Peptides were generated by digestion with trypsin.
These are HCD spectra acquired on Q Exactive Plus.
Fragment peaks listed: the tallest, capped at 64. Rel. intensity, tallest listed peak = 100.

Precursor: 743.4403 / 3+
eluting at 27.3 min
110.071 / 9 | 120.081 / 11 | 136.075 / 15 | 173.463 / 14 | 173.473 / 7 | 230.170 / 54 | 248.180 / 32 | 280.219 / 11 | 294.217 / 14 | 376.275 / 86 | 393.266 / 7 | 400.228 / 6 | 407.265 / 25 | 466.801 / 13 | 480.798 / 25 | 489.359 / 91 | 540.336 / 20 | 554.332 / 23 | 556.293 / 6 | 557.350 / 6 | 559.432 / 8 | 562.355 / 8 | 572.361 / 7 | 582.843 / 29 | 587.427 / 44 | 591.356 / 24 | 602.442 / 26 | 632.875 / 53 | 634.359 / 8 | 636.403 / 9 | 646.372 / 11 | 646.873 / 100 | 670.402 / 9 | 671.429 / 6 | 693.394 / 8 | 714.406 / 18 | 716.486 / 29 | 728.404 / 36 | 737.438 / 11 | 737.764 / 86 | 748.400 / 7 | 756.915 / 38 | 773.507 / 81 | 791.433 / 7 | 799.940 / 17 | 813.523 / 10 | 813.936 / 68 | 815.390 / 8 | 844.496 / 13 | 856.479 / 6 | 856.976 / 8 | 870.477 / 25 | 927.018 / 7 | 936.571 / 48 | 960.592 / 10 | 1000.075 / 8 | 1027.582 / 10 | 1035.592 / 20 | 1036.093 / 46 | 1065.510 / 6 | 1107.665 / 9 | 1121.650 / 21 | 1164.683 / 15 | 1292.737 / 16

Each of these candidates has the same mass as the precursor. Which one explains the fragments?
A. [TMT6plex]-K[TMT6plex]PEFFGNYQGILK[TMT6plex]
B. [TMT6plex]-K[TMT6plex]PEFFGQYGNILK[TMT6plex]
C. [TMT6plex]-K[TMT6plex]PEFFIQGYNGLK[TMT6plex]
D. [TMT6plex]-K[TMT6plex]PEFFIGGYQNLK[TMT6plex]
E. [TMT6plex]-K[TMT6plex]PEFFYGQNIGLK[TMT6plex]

Candidate B. The matched b and y ions number 17 for A, 24 for B, 13 for C, 13 for D and 15 for E.

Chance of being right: 99%
Peak labels: 376.275 is y1, 489.359 is y2, 602.442 is y3, 716.486 is y4, 773.507 is y5, 936.571 is y6, 1121.650 is y8, 587.427 is b1, 294.217 is b1(2+), 813.523 is b3, 407.265 is b3(2+), 960.592 is b4, 480.798 is b4(2+), 1107.665 is b5, 554.332 is b5(2+), 1164.683 is b6, 582.843 is b6(2+), 1292.737 is b7, 646.873 is b7(2+), 728.404 is b8(2+), 756.915 is b9(2+), 813.936 is b10(2+), 870.477 is b11(2+), 927.018 is b12(2+), 748.400 is b9-NH3(2+), 559.432 is a1, 737.438 is parent-H2O(3+), 737.764 is parent-NH3(3+), 120.081 is imm(F), 136.075 is imm(Y), 230.170 is tag ion